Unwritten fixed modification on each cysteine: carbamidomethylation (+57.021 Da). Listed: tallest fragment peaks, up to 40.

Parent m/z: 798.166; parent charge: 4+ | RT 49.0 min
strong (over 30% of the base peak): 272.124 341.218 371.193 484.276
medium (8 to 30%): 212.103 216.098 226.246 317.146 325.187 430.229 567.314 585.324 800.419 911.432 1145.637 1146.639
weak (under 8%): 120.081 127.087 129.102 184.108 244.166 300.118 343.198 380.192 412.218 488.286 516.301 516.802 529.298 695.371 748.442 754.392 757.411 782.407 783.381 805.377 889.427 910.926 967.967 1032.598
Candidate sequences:
1) GPTIKPCPPCK[Carbamyl]CPAPNLLGGPSVFIFPPK (0.30)
2) [Carbamyl]-GPTIKPCPPCKCPAPNLLGGPSVFIFPPK (0.05)
3) other (0.65)
Localization is not certain.
Measured neutral mass: 3188.635 Da
Marked peaks for the leading candidate: 120.081: Imm-F, 127.087: a2, 129.102: y1-H2O, 244.166: y2, 341.218: y3, 488.286: y4, 516.301: y9^2, 748.442: y6, 754.392: b7, 1145.637: y11

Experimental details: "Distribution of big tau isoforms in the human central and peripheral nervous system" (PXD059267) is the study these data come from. organism=Homo sapiens. Enzyme: trypsin. Fragment spectra were generated by HCD and measured on Orbitrap Exploris 480.